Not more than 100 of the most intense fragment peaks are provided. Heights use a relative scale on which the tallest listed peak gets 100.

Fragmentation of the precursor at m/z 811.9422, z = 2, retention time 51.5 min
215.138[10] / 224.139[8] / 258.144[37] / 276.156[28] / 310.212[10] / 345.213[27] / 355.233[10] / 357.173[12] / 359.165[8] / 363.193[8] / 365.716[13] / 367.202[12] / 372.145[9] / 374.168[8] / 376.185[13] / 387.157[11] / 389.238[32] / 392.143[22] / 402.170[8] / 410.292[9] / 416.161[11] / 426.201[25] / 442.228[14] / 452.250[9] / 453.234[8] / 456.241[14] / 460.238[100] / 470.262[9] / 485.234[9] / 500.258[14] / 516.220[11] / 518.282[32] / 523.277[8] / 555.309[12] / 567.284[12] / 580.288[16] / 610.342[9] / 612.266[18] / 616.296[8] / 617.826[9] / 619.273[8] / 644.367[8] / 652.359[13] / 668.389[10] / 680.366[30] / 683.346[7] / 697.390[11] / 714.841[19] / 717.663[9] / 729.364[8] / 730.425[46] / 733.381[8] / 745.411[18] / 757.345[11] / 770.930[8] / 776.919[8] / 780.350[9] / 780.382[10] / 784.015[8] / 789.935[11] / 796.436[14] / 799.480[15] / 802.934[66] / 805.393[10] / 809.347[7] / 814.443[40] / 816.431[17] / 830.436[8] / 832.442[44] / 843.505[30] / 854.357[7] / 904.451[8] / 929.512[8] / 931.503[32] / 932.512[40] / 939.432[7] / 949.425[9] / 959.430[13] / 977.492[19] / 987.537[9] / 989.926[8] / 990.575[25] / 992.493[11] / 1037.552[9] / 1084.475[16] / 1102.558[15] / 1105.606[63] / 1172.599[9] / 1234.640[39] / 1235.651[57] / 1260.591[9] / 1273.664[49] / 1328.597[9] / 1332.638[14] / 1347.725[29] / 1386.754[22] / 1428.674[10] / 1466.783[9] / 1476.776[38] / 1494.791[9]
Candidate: RPYTLVLFDEIEK, almost certain, 99%
Modified residues: none
Elemental formula: C76H119N17O22
Error: -1.1 ppm
Explained intensity: 35%
Backbone bonds with an ion: 9 of 12
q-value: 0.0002
Annotation: 802.934 -> prec-H2O(2+), 1105.606 -> b9, 1235.651 -> b10 isotope, 730.425 -> b6, 1234.640 -> b10, 1476.776 -> b12, 258.144 -> y2-H2O, 518.282 -> b4, 389.238 -> y3, 843.505 -> b7, 1347.725 -> b11, 276.156 -> y2, 990.575 -> b8, 392.143 -> int. FDE, 500.258 -> b4-H2O, 376.185 -> int. LFD, 365.716 -> b6(2+), 780.382 -> y6, 1466.783 -> y12, 617.826 -> b10(2+)

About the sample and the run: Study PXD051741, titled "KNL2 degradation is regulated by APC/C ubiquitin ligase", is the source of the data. Taxon: Arabidopsis thaliana. Recorded for this sample: extract: IgG bead affinity purification, in-gel tryptic digest. Enzymatic digestion was performed using trypsin. Instrument used: maXis.